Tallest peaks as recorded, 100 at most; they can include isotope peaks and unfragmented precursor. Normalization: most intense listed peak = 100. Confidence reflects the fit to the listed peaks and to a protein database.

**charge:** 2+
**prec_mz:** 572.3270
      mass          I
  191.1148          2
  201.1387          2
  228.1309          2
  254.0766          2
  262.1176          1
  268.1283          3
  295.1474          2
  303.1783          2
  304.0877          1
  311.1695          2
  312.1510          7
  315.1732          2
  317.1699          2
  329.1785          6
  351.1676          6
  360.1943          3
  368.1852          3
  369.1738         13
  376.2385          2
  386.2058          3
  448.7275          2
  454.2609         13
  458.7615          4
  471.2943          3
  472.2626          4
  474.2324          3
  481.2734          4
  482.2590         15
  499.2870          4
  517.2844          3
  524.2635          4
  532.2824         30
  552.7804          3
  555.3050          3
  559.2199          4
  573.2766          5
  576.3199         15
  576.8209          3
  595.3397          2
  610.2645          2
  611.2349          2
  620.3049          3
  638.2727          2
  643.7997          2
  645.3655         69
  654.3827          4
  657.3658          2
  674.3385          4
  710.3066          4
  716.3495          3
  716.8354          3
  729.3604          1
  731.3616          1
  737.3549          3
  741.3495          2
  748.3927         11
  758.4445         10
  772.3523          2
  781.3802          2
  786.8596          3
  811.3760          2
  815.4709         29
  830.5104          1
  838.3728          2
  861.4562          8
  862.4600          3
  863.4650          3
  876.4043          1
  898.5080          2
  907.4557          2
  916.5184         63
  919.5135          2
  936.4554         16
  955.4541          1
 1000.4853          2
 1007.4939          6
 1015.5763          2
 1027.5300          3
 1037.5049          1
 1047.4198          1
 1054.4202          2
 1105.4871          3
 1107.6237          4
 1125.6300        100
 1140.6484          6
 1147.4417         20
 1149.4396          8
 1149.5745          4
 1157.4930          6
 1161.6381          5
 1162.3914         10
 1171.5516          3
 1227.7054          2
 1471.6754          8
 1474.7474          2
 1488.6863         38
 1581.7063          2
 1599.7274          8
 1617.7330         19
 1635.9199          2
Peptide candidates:
* QVTGIITQGAR, probability 99%
Modified residues: none | Calculated monoisotopic mass: 1142.6408 Da | Intensity explained: 38% | Bonds covered: 8 of 10 | Protein: Lactadherin (Mfge8, P21956) | Protein positions: 376-386 | Neutral mass: 1142.639 Da
Fragment matches: 228.1309 (b2); 303.1783 (y3); 311.1695 (b3-H2O); 312.1510 (b3-NH3); 329.1785 (b3); 368.1852 (b4-H2O); 369.1738 (b4-NH3); 386.2058 (b4); 458.7615 (y9(2+)); 471.2943 (a5); 481.2734 (b5-H2O); 482.2590 (b5-NH3); 499.2870 (b5); 532.2824 (y5); 595.3397 (b6-NH3); 645.3655 (y6); 758.4445 (y7); 815.4709 (y8); 898.5080 (b9); 916.5184 (y9); 1015.5763 (y10)

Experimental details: Organism of origin: Mus musculus. Enzyme: trypsin. What were the spectra measured on? timsTOF Pro 2. Note that fragments of known charge are reported as if singly charged.